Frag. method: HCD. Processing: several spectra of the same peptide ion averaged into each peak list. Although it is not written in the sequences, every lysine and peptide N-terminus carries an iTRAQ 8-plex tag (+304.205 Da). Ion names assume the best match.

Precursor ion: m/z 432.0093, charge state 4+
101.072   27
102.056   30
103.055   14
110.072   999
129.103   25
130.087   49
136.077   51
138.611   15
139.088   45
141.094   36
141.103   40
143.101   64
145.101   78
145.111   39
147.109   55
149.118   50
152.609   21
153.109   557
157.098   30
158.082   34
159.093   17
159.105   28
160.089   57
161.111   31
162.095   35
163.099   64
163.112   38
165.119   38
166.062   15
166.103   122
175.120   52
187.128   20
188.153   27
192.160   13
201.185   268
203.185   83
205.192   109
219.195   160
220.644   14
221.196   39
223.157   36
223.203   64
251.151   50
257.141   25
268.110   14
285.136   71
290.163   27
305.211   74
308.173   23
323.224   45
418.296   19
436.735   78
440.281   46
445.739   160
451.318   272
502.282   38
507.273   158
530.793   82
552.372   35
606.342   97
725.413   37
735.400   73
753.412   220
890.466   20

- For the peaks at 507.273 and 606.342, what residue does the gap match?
  With a residue mass of 99.068, valine (V) matches the gap of 99.069.

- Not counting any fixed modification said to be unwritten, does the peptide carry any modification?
  No, nothing to report.

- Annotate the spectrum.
  y1 451.32 | y2 552.37 | b2 507.27 | b3 606.34 | b4 753.41 | b5 890.47 | b5++ 445.74 | b6++ 502.28 | b7++ 530.79 | b4-H2O 735.40 | b5-H2O++ 436.74 | a4 725.41 | int(HL-CO) 223.16 | int(HL) 251.15 | int(FH-CO) 257.14 | int(FH) 285.14 | int(HLG) 308.17 | Imm-H 110.07 | tag ion 305.21

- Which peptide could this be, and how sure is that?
  SDVFHLGLTK, probability 0.99

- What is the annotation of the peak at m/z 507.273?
  m/z 507.273 is assigned as b2, that is, the first 2 residues (SD), charge 1+.